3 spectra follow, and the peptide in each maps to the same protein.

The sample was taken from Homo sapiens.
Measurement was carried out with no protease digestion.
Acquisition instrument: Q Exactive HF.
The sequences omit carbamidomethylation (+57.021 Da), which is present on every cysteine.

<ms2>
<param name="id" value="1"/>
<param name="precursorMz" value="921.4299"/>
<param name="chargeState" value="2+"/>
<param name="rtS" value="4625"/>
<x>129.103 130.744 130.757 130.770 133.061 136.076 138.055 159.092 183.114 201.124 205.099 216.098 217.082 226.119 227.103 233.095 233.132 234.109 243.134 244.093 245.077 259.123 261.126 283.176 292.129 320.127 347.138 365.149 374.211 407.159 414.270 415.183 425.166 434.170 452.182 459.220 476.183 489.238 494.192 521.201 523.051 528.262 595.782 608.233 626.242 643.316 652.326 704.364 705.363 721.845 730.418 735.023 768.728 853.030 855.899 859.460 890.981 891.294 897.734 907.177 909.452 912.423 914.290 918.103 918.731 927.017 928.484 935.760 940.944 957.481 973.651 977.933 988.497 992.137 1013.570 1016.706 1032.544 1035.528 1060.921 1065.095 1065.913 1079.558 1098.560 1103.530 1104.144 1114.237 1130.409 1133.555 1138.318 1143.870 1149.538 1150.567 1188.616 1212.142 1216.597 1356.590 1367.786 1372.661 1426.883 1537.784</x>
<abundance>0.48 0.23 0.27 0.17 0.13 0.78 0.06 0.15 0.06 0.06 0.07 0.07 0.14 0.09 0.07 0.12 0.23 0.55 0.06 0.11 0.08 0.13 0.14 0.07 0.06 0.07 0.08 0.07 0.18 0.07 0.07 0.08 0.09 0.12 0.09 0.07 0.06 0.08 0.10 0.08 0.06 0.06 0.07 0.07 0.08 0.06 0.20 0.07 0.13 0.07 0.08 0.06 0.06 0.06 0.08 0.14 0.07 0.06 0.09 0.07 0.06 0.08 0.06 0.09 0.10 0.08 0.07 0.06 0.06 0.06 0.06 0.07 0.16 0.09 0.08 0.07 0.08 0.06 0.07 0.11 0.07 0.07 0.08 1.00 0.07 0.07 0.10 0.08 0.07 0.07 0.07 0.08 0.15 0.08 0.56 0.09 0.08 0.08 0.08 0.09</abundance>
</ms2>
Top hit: M[Oxidation]IIDKLEEDISSSMTN
Probability: 99%
Peaks accounted for: 1103.530: b9, 234.109: y2, 233.132: a2, 652.326: b11++, 374.211: b3, 988.497: b8, 217.082: y2-NH3, 859.460: b7, 261.126: b2, 133.061: y1, 434.170: y4-H2O, 452.182: y4, 730.418: b6, 347.138: y3-H2O, 626.242: y6, 489.238: b4, 1372.661: b12-H2O, 521.201: y5-H2O, 912.423: precursor-H2O++, 365.149: y3, 407.159: SSMT internal, 320.127: SMT internal, 608.233: y6-H2O, 216.098: y2-H2O, 643.316: b11-H2O++

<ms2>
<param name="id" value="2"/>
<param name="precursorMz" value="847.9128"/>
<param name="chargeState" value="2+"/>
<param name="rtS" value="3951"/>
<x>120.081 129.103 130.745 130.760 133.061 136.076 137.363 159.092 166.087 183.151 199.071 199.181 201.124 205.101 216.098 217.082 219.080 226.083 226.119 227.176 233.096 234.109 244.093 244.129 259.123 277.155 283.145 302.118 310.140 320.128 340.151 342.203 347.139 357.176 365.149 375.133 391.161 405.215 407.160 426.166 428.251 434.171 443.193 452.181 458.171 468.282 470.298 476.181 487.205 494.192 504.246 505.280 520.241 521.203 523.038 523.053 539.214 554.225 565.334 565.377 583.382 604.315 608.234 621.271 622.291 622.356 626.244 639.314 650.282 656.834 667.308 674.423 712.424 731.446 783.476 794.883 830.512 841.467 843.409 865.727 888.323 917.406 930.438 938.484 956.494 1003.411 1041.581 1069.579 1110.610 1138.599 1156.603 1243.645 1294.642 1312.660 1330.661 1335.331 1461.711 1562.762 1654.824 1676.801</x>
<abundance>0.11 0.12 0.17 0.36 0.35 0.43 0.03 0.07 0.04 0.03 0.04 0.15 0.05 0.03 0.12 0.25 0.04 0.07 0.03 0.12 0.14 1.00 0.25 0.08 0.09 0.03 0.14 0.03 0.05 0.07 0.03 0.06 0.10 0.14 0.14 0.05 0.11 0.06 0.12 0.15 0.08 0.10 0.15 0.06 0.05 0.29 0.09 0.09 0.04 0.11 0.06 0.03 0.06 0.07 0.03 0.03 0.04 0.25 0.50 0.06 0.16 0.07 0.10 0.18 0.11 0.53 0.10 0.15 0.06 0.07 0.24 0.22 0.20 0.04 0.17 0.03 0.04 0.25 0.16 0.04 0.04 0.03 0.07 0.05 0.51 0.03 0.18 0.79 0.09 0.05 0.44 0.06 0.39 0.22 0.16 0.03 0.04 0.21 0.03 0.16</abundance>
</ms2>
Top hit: IIDKLEEDISSSMTN
Probability: 99%
Peaks accounted for: 234.109: y2, 1069.579: b9, 956.494: b8, 1156.603: b10, 133.061: y1, 217.082: y2-NH3, 841.467: b7, 1312.660: b12-H2O, 1562.762: b14, 712.424: b6, 1041.581: a9, 1330.661: b12, 583.382: b5, 199.181: a2, 233.096: MT internal, 365.149: y3, 216.098: y2-H2O, 227.176: b2, 407.160: SSMT internal, 608.234: y6-H2O, 626.244: y6, 347.139: y3-H2O, 434.171: y4-H2O, 470.298: b4, 244.129: DK internal, 320.128: SMT internal, 521.203: y5-H2O, 656.834: b12-H2O++, 342.203: b3, 565.377: b5-H2O, 1243.645: b11, 452.181: y4, 938.484: b8-H2O, 1138.599: b10-H2O, 201.124: IS internal, 1461.711: b13, 539.214: y5, 219.080: SM internal, 487.205: LEED internal, 302.118: SMT-H2O internal, 205.101: MT-CO internal

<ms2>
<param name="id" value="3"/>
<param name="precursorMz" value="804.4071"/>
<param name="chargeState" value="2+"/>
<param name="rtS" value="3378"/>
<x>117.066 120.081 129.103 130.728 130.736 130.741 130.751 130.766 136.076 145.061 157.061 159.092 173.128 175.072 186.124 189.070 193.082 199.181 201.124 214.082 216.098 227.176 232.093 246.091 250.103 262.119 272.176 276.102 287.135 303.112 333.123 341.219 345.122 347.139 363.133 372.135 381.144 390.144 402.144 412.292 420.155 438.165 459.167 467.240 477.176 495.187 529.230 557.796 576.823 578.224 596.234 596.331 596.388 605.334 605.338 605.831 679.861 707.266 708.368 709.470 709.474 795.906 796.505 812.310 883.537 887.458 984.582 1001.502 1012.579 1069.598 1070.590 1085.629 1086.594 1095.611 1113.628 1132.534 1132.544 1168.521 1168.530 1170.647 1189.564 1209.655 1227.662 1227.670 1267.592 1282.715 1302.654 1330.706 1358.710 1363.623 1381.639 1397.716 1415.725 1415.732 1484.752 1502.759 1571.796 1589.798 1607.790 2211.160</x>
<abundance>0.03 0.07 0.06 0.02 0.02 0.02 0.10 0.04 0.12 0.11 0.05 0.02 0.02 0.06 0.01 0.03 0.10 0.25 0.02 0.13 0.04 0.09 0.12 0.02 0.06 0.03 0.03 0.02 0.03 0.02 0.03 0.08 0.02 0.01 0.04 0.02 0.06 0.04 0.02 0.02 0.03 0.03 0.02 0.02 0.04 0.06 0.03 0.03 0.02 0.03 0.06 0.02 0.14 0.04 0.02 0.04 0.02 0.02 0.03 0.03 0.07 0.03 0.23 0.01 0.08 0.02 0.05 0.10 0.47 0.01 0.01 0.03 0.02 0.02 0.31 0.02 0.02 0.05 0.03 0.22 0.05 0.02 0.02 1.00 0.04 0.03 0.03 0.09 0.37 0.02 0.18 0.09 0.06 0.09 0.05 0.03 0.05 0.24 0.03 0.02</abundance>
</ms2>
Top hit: LINVRLSSETGGMGSS
Probability: 99%
Peaks accounted for: 1227.670: b12, 1012.579: b9, 1358.710: b13, 1113.628: b10, 199.181: a2, 796.505: b7, 1170.647: b11, 1381.639: y14, 596.388: b5, 232.093: y3-H2O, 145.061: GS internal, 193.082: y2, 227.176: b2, 1415.732: b14, 1397.716: b14-H2O, 883.537: b8, 341.219: b3, 709.474: b6, 596.234: y7, 381.144: y4, 250.103: y3, 495.187: y6, 175.072: y2-H2O, 1484.752: b15-H2O, 984.582: a9, 1267.592: y13, 477.176: y6-H2O, 363.133: y4-H2O, 605.831: b12-NH3++, 605.334: b12-H2O++, 216.098: TGG internal, 1085.629: a10, 578.224: y7-H2O, 1168.530: y12, 420.155: y5-H2O, 708.368: b14++, 117.066: GS-CO internal, 438.165: y5, 189.070: GM internal, 1502.759: b15, 333.123: GMGS internal, 201.124: LS internal, 276.102: MGS internal, 1095.611: b10-H2O, 707.266: y8-H2O, 1209.655: b12-H2O, 303.112: GGMG internal, 1363.623: y14-H2O, 576.823: b11-H2O++, 173.128: LS-CO internal, 679.861: b13++, 246.091: GGM internal, 812.310: y9, 347.139: TGGM internal

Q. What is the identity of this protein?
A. Poly(rC)-binding protein 2 (PCBP2, Q15366).

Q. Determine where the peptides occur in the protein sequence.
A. MIIDKLEEDISSSMTN (74-89), IIDKLEEDISSSMTN (75-89), LINVRLSSETGGMGSS (350-365).

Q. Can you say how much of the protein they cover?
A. 32 of 365 residues, which is 9%.